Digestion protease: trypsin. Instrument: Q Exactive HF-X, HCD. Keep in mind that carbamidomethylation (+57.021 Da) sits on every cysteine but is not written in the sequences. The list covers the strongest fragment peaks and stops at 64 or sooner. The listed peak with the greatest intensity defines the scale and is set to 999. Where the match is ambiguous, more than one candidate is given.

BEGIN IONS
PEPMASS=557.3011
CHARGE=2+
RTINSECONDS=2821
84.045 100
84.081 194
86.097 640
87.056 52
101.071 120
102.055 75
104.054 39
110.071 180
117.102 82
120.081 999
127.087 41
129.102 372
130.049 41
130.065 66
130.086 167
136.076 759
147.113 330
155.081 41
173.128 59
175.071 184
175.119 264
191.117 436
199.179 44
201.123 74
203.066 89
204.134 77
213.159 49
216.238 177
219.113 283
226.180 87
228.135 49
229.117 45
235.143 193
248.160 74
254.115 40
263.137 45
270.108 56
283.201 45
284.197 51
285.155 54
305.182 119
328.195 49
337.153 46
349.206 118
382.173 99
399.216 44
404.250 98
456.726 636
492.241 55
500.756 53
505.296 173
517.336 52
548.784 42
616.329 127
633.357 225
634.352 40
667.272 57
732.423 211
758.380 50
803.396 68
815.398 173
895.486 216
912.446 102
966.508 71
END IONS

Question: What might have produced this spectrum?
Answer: FAYVQGVTTK (firm, 99%)

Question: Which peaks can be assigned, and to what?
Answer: 84.045 Imm-Q-17; 84.081 Imm-K-17; 101.071 Imm-Q; 120.081 Imm-F; 129.102 y1-18; 130.086 y1-17; 136.076 Imm-Y; 147.113 y1; 173.128 internal VT-28; 191.117 a2; 201.123 internal VT; 219.113 b2; 228.135 internal VQ; 235.143 internal YV-28; 248.160 y2; 263.137 internal YV; 285.155 internal VQG; 349.206 y3; 382.173 b3; 505.296 y5; 548.784 parent-17(2+); 616.329 y6-17; 633.357 y6; 732.423 y7; 895.486 y8

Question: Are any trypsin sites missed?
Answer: Missed cleavages: none.

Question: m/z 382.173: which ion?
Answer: The ion b3 gives the peak at m/z 382.173; it corresponds to the first 3 residues (FAY), charge 1+.